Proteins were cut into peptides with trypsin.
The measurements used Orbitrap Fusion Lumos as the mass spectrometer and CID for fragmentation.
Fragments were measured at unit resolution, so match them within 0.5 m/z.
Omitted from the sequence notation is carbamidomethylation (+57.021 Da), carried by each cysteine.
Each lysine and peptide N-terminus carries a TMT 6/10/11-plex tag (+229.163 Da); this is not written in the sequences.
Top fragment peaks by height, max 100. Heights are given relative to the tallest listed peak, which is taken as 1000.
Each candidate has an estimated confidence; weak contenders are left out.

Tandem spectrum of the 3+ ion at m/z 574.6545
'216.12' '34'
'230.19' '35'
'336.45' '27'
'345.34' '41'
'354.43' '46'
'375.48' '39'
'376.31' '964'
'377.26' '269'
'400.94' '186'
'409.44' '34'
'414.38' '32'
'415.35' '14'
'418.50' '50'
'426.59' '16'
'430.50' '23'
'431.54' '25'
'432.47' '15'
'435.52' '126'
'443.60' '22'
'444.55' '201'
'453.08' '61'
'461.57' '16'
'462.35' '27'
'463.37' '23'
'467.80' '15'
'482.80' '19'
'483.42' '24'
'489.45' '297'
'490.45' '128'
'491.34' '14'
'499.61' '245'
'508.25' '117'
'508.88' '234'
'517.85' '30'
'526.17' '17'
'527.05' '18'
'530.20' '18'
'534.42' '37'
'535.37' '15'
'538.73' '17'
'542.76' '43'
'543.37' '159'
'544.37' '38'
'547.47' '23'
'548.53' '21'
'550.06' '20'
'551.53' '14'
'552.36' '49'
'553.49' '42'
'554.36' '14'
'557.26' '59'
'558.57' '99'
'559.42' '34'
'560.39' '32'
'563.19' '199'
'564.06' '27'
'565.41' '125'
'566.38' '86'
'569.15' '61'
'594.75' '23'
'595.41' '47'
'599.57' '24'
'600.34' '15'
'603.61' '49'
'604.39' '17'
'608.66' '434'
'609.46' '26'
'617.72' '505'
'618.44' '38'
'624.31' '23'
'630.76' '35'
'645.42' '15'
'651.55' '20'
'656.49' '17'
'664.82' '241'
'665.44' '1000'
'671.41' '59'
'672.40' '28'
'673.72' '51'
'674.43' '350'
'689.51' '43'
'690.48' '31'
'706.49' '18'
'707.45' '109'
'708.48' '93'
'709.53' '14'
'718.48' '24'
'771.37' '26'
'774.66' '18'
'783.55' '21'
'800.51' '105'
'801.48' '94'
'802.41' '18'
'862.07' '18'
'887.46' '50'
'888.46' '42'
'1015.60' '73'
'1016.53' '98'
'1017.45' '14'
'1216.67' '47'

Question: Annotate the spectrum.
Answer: 376.31 (y1), 489.45 (y2), 707.45 (y4), 418.50 (y5++), 414.38 (b2), 543.37 (b3), 671.41 (b4), 800.51 (b5), 400.94 (b5++), 887.46 (b6), 444.55 (b6++), 1015.60 (b7), 508.25 (b7++), 617.72 (b9++), 689.51 (y4-H2O), 435.52 (b6-H2O++), 608.66 (b9-H2O++), 664.82 (b10-H2O++), 377.26 (y1 iso1), 490.45 (y2 iso1), 544.37 (b3 iso1), 672.40 (b4 iso1)

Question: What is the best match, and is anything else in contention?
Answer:
1. AIEQESQMSLK: 99%

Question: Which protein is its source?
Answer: PMS1 protein homolog 1 (PMS1, P54277), residues 638 to 648.

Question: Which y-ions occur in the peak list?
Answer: y1, y2, y4 and y5.

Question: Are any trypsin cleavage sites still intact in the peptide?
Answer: Missed cleavages: none.